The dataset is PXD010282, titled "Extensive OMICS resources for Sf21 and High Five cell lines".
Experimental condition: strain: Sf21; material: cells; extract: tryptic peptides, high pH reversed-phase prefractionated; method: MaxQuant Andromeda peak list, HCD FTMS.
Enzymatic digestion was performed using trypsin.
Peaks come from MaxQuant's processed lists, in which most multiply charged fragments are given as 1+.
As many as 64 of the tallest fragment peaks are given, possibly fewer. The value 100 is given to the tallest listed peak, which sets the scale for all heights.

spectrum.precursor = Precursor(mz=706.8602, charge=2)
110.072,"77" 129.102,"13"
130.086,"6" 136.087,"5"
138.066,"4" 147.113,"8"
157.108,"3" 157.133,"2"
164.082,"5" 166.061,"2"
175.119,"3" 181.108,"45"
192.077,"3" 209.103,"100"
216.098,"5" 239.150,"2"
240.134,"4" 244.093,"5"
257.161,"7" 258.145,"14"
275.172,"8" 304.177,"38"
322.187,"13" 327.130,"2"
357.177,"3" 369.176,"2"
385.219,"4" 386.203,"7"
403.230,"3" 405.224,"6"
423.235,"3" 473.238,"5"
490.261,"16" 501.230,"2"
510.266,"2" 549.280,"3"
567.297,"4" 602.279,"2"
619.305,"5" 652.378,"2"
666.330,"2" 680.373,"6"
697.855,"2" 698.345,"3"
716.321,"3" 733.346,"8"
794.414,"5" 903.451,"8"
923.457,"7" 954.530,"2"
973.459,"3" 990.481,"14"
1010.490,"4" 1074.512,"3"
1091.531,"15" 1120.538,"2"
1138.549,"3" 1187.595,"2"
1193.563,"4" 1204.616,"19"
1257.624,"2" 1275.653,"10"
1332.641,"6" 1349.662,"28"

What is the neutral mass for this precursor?
Mass (neutral) 1411.706 Da, computed as (m/z − 1.00728) × 2.

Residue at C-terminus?
Lysine (K).

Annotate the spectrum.
- y1 +K, 147.113
- y2 +Q, 275.172
- y3 +Q, 403.230
- y4 +S, 490.261
- y5 +E, 619.305
- y6 +N, 733.346
- y8 +GL, 903.451
- y9 +S, 990.481
- y10 +T, 1091.531
- y11 +L, 1204.616
- y12 +A, 1275.653
- b2 +HA, 209.103
- b3 +L, 322.187
- b4 +T, 423.235
- b5 +S, 510.266
- b7 +GL, 680.373
- b8 +N, 794.414
- b9 +E, 923.457
- b10 +S, 1010.490
- b11 +Q, 1138.549
- y1-H2O, 129.102
- y1-NH3, 130.086
- y2-H2O, 257.161
- y2-NH3, 258.145
- y3-H2O, 385.219
- y3-NH3, 386.203
- y4-NH3, 473.238
- y5-NH3, 602.279
- y6-NH3, 716.321
- y9-NH3, 973.459
- y10-NH3, 1074.512
- y11-NH3, 1187.595
- b3-H2O, 304.177
- b4-H2O, 405.224
- b6-H2O, 549.280
- b11-H2O, 1120.538
- a2, 181.108
- a7, 652.378
- precursor-H2O++, 697.855
- precursor-NH3++, 698.345
- int(SQ), 216.098
- int(NE), 244.093
- int(LNE), 357.177
- immonium H, 110.072

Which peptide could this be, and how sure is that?
HALTSGLNESQQK
Confidence: high

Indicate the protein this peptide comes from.
Importin-7 isoform X1 (LOC118279335, A0A9R0DII1, Spodoptera frugiperda), residues 1013 to 1025; it is shared, with other genes numbering 1.

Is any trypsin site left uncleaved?
None were missed.